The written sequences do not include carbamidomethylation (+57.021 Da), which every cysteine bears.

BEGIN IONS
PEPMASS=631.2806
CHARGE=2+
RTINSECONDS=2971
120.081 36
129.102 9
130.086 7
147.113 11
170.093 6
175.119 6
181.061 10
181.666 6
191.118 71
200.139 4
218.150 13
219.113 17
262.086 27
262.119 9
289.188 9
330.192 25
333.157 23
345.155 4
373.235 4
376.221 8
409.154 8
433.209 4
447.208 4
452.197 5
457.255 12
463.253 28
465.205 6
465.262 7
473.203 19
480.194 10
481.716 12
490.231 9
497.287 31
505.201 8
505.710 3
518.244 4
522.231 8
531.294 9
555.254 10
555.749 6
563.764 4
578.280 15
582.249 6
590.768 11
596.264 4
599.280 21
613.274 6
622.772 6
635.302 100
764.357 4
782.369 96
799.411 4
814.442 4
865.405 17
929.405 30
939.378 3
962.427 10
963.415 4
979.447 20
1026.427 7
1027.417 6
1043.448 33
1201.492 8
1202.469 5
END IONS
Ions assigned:
mz,ion
120.081,F immonium
129.102,y1-H2O
130.086,y1-NH3
147.113,y1
191.118,a2
200.139,y2-H2O
218.150,y2
219.113,b2
262.086,internal-NM(ox)
262.119,internal-FN
289.188,y3
333.157,b3
376.221,y4
409.154,internal-FNM(ox)
433.209,y9-CH4SO++
452.197,a4
463.253,y5
465.205,y9++
480.194,b4
490.231,y10-CH4SO++
522.231,y10++
578.280,y6
599.280,parent-CH4SO++
622.772,parent-NH3++
635.302,y7
764.357,y8-H2O
782.369,y8
865.405,y9-CH4SO
929.405,y9
979.447,y10-CH4SO
1026.427,y10-NH3
1043.448,y10
Ranking:
  AFNM(ox)FGDSSAAK 0.99
Modifications: oxidation on M4; Formula: C54H80N14O19S; Calculated monoisotopic mass: 1260.5445 Da; Share of listed intensity explained: 72%; Bonds covered: 10 of 11; Measured neutral mass: 1260.547 Da

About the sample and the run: In terms of species, the sample is from Mycobacterium tuberculosis H37Rv. The study uses induction of the ribosome-stalling toxin VapC4 in Mycobacterium tuberculosis to find newly synthesized proteins and help annotate open reading frames. A vapC4 expression plasmid was induced (or not) with anhydrotetracycline in a parental strain and a vapBC4 deletion strain, and nascent proteins were labelled and enriched. Cultures induced with anhydrotetracycline 36 h, labelled with azidohomoalanine 12 h; newly synthesized proteins captured on alkyne click-chemistry resin, on-column trypsin digestion; label-free LC-MS/MS on Orbitrap Eclipse. Peptides were produced with trypsin as the protease. Mass spectrometer used: Orbitrap Eclipse.